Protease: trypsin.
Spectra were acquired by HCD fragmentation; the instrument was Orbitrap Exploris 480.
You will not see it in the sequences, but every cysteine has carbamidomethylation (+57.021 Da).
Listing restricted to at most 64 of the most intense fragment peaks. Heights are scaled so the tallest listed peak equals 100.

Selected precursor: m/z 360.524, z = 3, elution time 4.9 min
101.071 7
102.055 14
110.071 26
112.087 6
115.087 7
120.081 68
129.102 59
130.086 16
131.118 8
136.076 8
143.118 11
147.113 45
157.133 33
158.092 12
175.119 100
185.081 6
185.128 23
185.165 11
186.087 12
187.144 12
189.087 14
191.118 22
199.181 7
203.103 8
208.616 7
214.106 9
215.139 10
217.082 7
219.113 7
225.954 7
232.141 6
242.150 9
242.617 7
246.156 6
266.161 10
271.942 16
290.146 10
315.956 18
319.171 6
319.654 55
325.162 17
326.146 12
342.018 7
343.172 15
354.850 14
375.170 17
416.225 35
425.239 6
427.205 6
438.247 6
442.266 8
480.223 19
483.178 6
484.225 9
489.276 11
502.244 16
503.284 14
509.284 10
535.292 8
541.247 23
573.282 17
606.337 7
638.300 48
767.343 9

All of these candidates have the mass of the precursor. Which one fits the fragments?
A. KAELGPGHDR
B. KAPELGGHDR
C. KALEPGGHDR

C; KALEPGGHDR.

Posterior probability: 99%
Fragment ions: 175.12 y1 +R; 290.15 y2 +D; 427.21 y3 +H; 214.11 y3++; 484.23 y4 +G; 242.62 y4++; 541.25 y5 +G; 638.30 y6 +P; 319.65 y6++; 767.34 y7 +E; 442.27 b4; 158.09 y1-NH3; 375.17 y7-H2O++; 425.24 b4-NH3; 354.85 p-NH3+++; 102.06 immonium E; 110.07 immonium H; 112.09 immonium R-NH3